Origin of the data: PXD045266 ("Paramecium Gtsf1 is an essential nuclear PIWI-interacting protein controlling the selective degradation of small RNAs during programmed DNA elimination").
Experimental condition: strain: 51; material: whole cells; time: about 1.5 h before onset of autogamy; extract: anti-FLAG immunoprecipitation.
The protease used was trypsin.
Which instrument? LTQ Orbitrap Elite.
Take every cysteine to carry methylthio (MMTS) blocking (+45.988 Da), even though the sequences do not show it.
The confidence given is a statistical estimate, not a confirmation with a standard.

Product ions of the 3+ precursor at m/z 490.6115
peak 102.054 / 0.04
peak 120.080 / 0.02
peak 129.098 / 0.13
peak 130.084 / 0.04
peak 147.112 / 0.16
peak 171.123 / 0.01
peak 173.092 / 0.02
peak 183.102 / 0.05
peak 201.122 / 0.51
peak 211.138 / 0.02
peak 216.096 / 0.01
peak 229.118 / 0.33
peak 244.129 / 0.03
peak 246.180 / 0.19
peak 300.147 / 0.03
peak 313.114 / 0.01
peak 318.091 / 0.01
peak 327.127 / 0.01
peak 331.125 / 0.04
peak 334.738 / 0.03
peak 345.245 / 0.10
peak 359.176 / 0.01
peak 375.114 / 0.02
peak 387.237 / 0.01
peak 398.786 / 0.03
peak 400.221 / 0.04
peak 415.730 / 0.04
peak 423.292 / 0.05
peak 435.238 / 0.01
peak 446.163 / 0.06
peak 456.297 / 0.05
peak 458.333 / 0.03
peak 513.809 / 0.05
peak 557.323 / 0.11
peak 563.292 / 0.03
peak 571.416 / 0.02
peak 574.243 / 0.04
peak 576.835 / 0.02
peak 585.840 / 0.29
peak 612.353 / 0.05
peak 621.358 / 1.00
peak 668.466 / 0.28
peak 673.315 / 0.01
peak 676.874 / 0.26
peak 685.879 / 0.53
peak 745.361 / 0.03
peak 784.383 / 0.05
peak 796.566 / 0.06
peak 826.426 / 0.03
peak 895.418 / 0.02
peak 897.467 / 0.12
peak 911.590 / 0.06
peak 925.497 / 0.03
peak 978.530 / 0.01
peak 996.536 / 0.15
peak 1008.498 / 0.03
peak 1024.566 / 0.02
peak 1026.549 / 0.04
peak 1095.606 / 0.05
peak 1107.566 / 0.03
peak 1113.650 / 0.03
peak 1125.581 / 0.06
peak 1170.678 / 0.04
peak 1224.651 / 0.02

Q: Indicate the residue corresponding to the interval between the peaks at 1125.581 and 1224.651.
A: Peak-to-peak difference 99.070; matches valine (V), residue mass 99.068.

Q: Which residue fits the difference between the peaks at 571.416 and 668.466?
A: With a residue mass of 97.053, proline (P) matches the gap of 97.050.

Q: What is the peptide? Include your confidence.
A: VEAGSDDKPLIVVK
Certainty: 0.99

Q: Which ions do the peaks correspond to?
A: 147.112 (y_1), 246.180 (y_2), 345.245 (y_3), 458.333 (y_4), 571.416 (y_5), 668.466 (y_6), 334.738 (y_6++), 796.566 (y_7), 398.786 (y_7++), 911.590 (y_8), 456.297 (y_8++), 513.809 (y_9++), 1113.650 (y_10), 557.323 (y_10++), 1170.678 (y_11), 585.840 (y_11++), 621.358 (y_12++), 685.879 (y_13++), 229.118 (b_2), 1125.581 (b_11), 563.292 (b_11++), 1224.651 (b_12), 130.084 (y_1-NH3), 576.835 (y_11-H2O++), 612.353 (y_12-H2O++), 676.874 (y_13-H2O++), 1107.566 (b_11-H2O), 201.122 (a_2), 216.096 (int AGS), 244.129 (int DK), 318.091 (int SDD), 331.125 (int AGSD), 375.114 (int GSDD), 423.292 (int PLIV), 102.054 (imm(E))

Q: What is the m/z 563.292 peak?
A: The peak at m/z 563.292 comes from b_11++, that is, the first 11 residues (VEAGSDDKPLI), charge 2+.

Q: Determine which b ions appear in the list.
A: b2, b11 and b12.